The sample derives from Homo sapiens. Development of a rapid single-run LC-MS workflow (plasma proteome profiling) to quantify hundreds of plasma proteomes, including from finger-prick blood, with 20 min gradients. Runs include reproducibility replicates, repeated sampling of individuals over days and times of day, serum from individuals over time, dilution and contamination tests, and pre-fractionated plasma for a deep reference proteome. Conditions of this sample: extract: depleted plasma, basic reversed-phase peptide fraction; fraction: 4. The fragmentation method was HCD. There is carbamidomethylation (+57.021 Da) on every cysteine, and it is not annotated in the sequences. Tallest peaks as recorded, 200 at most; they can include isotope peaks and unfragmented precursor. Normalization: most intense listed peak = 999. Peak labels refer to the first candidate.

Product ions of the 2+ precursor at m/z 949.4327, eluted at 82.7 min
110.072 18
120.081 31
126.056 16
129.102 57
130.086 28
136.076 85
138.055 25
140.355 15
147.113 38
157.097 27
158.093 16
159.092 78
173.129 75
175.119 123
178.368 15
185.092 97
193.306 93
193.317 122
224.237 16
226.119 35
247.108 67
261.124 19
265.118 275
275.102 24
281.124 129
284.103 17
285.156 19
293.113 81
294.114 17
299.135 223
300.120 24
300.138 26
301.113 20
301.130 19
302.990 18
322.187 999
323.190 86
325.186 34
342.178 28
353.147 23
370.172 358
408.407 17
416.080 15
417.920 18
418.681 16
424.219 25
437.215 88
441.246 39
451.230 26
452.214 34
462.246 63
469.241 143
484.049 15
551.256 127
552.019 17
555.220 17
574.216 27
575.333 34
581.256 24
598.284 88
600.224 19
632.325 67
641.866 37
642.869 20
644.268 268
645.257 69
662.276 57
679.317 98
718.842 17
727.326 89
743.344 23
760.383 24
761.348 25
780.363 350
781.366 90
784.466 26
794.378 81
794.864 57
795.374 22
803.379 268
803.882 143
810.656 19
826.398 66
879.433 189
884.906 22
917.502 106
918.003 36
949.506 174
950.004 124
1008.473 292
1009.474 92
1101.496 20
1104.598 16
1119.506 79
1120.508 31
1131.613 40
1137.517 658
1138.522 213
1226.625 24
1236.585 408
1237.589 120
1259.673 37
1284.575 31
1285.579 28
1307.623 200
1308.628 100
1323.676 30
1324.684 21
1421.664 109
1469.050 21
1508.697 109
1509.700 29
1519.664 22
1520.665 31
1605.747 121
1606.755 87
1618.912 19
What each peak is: 120.08 -> Imm-F | 136.08 -> Imm-Y | 157.10 -> internal PS-CO | 158.09 -> y1-NH3 | 175.12 -> y1 | 185.09 -> internal PS | 261.12 -> internal YP | 265.12 -> a2 | 275.10 -> b2-H2O | 281.12 -> internal PSN-H2O | 285.16 -> internal NAV | 293.11 -> b2 | 294.11 -> b2+i | 299.14 -> internal PSN | 300.14 -> internal PSN+i | 322.19 -> y2 | 323.19 -> y2+i | 370.17 -> internal PSNA | 437.22 -> y3 | 469.24 -> internal PSNAV | 551.26 -> y4 | 574.22 -> b5-NH3 | 598.28 -> internal PSNAVE | 644.27 -> b6-H2O | 645.26 -> b6-NH3 | 662.28 -> b6 | 679.32 -> y5 | 761.35 -> b7 | 780.36 -> y6 | 781.37 -> y6+i | 794.38 -> y14-H2O(2+) | 794.86 -> y14-NH3(2+) | 803.38 -> y14(2+) | 803.88 -> y14(2+)+i | 879.43 -> y7 | 884.91 -> y15(2+) | 1008.47 -> y8 | 1009.47 -> y8+i | 1119.51 -> y9-H2O | 1120.51 -> y9-H2O+i | 1137.52 -> y9 | 1138.52 -> y9+i | 1236.59 -> y10 | 1237.59 -> y10+i | 1307.62 -> y11 | 1308.63 -> y11+i | 1421.66 -> y12 | 1508.70 -> y13 | 1509.70 -> y13+i | 1605.75 -> y14 | 1606.76 -> y14+i
Peptide call: EYPSNAVEEVTQNN[Deamidated]FR 0.99
PTMs: deamidation on N14 | Calculated monoisotopic mass: 1896.8490 Da | Error: +1.0 ppm | Species: Homo sapiens | Neutral mass: 1896.851 Da